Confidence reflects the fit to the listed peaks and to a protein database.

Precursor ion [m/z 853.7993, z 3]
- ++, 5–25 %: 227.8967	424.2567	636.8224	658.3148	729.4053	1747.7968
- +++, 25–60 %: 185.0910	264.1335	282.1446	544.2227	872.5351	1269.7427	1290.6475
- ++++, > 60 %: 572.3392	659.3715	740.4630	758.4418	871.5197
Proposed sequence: (ac)-STETTKPSITTTPTTVLVSPNTLK
Conf.: 60%
Peak assignments:
int(PS)	185.09
b5-18	544.22
y5	572.34
b12-18^2	636.82
y6	659.37
y7	758.44
y8	871.52
y12	1269.74
b12	1290.65

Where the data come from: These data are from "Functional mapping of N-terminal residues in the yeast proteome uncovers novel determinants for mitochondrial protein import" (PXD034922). The specimen is from Saccharomyces cerevisiae. The study tests whether N-terminal acetyltransferases NatA, NatB and NatC bind translating ribosomes that make specific sets of proteins, especially mitochondrial precursors for NatC. Protein A-tagged catalytic subunits (Ard1p, Nat3p, Mak3p) were immunoprecipitated by selective translating ribosome affinity purification, with an untagged strain as control. Co-purified proteins were identified by label-free LC-MS/MS in two independent experiments. IgG affinity purification of protein A-tagged NAT subunits with ribosomes; overnight trypsin digestion; nanoLC C18 50 cm column, 98 min gradient; Q Exactive Plus, positive mode, Top20 data-dependent HCD. Sample conditions: strain: BY4741; material: cells; genotype: ARD1-protein A tagged; treatment: bait Ard1p (NatA); extract: IgG affinity purification of translating ribosomes (sel-TRAP). Enzyme used for proteolysis: trypsin. Fragmentation was carried out by HCD.